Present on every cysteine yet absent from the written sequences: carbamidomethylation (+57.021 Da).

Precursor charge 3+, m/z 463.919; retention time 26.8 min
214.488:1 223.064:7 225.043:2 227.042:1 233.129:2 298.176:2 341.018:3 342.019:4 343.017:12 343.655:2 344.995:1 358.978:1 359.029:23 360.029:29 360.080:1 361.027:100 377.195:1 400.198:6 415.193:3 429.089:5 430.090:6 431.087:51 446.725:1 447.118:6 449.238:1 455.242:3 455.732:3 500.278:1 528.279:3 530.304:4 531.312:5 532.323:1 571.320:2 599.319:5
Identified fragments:
m/z 531.312: y(4)
m/z 415.193: b(3)
m/z 528.279: b(4)
m/z 599.319: b(5)
m/z 571.320: a(5)
Matches:
1. REELAPYPKSK(+72.02), very weak, 25%
2. REELAPYPK(+72.02)SK, very weak, 15%
The fragments leave the site open.
Observed mass: 1388.735 Da

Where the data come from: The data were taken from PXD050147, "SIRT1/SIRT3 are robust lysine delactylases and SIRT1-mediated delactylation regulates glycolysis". The specimen is from Homo sapiens. The peptides result from digestion with trypsin. MS/MS on Q Exactive HF, fragmentation by HCD.